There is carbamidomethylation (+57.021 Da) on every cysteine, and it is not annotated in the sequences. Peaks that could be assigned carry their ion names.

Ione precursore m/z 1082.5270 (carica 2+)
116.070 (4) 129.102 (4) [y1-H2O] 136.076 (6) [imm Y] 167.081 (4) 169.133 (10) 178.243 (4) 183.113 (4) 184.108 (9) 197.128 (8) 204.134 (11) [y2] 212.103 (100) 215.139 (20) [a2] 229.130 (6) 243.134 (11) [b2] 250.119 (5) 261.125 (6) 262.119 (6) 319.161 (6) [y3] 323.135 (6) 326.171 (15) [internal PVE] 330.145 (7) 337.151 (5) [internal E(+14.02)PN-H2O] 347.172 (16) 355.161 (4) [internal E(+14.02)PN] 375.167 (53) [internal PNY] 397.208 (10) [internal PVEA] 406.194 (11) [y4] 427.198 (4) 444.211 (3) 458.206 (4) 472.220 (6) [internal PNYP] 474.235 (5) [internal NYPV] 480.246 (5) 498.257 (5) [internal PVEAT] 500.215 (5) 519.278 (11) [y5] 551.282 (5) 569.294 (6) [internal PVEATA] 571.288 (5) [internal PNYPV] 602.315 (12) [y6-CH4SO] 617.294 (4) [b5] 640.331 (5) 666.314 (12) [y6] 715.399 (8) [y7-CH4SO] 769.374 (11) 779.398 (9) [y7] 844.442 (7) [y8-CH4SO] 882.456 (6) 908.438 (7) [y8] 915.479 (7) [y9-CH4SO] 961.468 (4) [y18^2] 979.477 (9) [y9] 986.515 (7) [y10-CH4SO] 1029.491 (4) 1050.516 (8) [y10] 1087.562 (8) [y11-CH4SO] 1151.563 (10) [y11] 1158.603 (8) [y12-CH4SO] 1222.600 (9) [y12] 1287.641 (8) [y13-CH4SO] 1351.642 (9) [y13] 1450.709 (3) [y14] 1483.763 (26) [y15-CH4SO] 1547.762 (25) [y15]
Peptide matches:
#1 VE(+14.02)PNYPVEATAAEIM(+15.99)LSDGK (85%)
Elemental formula: C94H150N22O34S
Monoisotopic mass: 2163.0406 Da
Bond coverage: 15 of 19
Measured neutral mass: 2163.039 Da

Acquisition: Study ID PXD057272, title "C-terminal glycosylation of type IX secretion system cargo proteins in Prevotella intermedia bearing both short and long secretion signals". This one is from Prevotella intermedia ATCC 25611 = DSM 20706. Sample details: strain: ATCC 25611; medium: brain-heart infusion and tryptic soy broth with hemin, vitamin K and cysteine; time: 24 h growth. The proteins underwent trypsin digestion. What were the spectra measured on? Orbitrap Fusion Lumos.